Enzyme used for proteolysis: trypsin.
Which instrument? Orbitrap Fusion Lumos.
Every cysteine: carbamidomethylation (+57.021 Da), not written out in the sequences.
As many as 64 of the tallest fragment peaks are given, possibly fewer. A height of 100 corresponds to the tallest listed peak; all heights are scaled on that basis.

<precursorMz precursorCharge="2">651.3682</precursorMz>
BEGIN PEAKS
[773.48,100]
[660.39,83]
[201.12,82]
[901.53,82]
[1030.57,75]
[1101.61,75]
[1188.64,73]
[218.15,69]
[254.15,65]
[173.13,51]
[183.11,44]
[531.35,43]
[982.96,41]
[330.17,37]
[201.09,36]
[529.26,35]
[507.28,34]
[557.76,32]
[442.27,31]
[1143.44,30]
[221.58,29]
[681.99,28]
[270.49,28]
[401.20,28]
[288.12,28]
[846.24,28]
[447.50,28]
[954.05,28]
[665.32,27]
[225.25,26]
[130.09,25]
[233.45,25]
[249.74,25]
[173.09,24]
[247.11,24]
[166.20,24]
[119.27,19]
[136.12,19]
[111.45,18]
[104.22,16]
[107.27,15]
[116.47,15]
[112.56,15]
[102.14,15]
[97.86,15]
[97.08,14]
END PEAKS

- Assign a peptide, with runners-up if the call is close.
  LSAEQLESILAK
Confidence in the match: near certain

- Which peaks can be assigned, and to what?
  773.48 [y7], 660.39 [y6], 201.12 [b2], 901.53 [y8], 1030.57 [y9], 1101.61 [y10], 1188.64 [y11], 218.15 [y2], 254.15 [b3-H2O], 173.13 [a2], 183.11 [b2-H2O], 531.35 [y5], 330.17 [internal LES], 201.09 [internal AE], 529.26 [b5], 507.28 [y9-NH3(2+)], 442.27 [y8-H2O(2+)], 401.20 [b4], 288.12 [internal SAE], 130.09 [y1-NH3], 173.09 [internal AE-CO]

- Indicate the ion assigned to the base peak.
  The ion y7 gives the peak at m/z 773.48; it corresponds to the last 7 residues (LESILAK), charge 1+.